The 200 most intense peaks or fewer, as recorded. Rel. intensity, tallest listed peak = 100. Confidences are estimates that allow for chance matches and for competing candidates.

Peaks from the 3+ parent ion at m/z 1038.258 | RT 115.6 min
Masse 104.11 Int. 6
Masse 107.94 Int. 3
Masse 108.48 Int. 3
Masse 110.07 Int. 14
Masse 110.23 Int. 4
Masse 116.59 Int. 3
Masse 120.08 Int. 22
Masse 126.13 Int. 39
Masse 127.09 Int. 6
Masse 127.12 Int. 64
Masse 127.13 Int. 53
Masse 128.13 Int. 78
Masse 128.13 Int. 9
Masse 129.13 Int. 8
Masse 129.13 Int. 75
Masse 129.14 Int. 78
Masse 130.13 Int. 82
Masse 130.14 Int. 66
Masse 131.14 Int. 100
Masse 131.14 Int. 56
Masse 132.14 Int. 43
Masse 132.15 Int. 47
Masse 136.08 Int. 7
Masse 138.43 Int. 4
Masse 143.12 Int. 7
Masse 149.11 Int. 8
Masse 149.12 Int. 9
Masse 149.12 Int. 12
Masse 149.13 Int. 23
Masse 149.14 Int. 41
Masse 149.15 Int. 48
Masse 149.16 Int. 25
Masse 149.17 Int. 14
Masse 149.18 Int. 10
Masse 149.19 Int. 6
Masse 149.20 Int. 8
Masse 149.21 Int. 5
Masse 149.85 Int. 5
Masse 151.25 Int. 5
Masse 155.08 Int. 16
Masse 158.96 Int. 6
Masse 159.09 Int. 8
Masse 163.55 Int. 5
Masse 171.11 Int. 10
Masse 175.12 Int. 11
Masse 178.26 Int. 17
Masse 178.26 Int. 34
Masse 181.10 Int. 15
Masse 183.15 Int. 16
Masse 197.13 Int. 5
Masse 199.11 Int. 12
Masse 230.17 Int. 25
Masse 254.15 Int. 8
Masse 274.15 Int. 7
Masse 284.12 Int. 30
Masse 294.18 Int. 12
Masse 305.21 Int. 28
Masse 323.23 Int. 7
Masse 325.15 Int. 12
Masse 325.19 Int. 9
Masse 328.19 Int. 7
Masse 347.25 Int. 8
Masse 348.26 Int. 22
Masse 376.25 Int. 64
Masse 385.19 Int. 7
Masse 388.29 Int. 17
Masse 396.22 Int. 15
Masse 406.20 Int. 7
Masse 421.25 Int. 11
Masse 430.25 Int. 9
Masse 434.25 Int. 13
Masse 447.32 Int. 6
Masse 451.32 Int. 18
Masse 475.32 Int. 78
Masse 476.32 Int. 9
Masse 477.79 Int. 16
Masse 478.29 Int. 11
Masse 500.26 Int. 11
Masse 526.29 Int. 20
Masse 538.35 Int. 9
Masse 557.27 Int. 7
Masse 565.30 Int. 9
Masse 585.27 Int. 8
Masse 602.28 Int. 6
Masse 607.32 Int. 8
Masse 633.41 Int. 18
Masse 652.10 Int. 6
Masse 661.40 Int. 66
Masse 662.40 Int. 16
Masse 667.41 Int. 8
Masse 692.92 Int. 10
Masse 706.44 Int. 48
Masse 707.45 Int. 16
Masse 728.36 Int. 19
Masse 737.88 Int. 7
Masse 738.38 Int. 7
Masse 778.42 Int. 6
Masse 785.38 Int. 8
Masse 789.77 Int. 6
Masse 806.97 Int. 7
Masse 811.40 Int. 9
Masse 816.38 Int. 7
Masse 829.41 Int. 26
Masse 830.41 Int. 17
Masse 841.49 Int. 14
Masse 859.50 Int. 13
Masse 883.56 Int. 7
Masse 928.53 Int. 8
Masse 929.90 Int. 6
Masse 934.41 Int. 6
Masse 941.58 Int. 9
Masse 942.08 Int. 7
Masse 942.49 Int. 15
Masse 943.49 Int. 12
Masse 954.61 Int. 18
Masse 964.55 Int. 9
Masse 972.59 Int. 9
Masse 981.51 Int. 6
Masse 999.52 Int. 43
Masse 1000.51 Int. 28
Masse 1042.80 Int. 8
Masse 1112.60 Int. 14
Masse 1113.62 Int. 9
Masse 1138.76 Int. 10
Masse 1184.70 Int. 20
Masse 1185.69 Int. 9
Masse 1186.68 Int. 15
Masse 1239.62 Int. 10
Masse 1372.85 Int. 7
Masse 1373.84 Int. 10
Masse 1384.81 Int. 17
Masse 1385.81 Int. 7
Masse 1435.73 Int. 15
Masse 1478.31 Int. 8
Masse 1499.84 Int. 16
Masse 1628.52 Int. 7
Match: (tmtpro)-AVWPTLVDINSLDSLTEAYK(tmtpro)LR, probability 99%
Theoretical neutral mass: 3111.7465 Da; Matched intensity: 54%; Bonds covered: 12 of 21; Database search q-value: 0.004; Specificity: one end was not made by the enzyme; Residues whose order the peaks leave open: P4-T5, V7-D8, I9-L12, S14-L15, T16-E17, Y19-L21
Marked peaks:
* 175.12 = y1
* 883.56 = y4
* 954.61 = y5
* 1184.70 = y7
* 1384.81 = y9
* 692.92 = y9(2+)
* 1499.84 = y10
* 376.25 = b1
* 475.32 = b2
* 661.40 = b3
* 859.50 = b5
* 972.59 = b6
* 1186.68 = b8
* 841.49 = b5-H2O
* 348.26 = a1
* 447.32 = a2
* 633.41 = a3
* 328.19 = internal LVD
* 385.19 = internal WPT
* 526.29 = internal PTLVD
* 667.41 = internal AYK(tmtpro)
* 136.08 = immonium Y
* 159.09 = immonium W
* 305.21 = whole tag
* 126.13 = reporter ion
* 127.12 = reporter ion
* 127.13 = reporter ion
* 128.13 = reporter ion
* 128.13 = reporter ion
* 129.13 = reporter ion
* 129.13 = reporter ion
* 129.14 = reporter ion
* 130.13 = reporter ion
* 130.14 = reporter ion
* 131.14 = reporter ion
* 131.14 = reporter ion
* 132.14 = reporter ion
* 132.15 = reporter ion
* 476.32 = b2 iso1
* 662.40 = b3 iso1
* 1185.69 = y7 iso1
* 1385.81 = y9 iso1

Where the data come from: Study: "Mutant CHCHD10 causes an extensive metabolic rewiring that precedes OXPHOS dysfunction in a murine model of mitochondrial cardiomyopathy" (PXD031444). The sample was taken from Mus musculus. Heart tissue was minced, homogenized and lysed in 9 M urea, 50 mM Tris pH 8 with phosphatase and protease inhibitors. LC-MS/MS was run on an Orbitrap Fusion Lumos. Sample details: material: heart. The digest was prepared with trypsin. The peptide ions were fragmented by HCD; the mass spectrometer was Orbitrap Fusion Lumos.